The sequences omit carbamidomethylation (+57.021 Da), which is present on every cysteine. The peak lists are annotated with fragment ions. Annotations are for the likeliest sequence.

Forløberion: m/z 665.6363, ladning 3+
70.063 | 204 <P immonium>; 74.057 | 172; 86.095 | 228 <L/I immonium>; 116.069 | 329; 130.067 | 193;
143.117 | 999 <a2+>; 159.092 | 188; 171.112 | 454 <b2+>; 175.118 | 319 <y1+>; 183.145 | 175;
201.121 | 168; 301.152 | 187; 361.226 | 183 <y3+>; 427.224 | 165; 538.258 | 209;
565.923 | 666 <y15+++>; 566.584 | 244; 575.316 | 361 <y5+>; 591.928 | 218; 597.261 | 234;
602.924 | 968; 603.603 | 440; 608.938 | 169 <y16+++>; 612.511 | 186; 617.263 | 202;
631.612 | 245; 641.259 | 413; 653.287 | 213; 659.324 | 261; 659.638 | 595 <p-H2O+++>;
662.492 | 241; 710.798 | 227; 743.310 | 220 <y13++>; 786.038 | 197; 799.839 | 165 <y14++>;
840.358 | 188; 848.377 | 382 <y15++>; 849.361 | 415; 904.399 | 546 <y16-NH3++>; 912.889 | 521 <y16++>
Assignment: AVEPLADVLEDDDVDSVR plus a potassium ion in place of a proton (+37.956 Da), site not determined - 0.40 or something unlisted - 0.60

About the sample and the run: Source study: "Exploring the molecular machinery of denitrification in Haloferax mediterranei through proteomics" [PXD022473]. Sample species: Haloferax mediterranei ATCC 33500. Sample details: strain: R-4 (ATCC 33500); material: membrane fraction (detergent micelles); genotype: wild type; treatment: anaerobic with 50 mM nitrate (denitrifying); time: 6 days anaerobic incubation; medium: 20% salt water with 0.5% yeast extract; extract: Triton X-100 solubilised membrane proteins; method: reversed-phase peptide LC, positive ESI QTOF, Auto MS/MS. The proteins underwent trypsin digestion. Fragmentation: CID.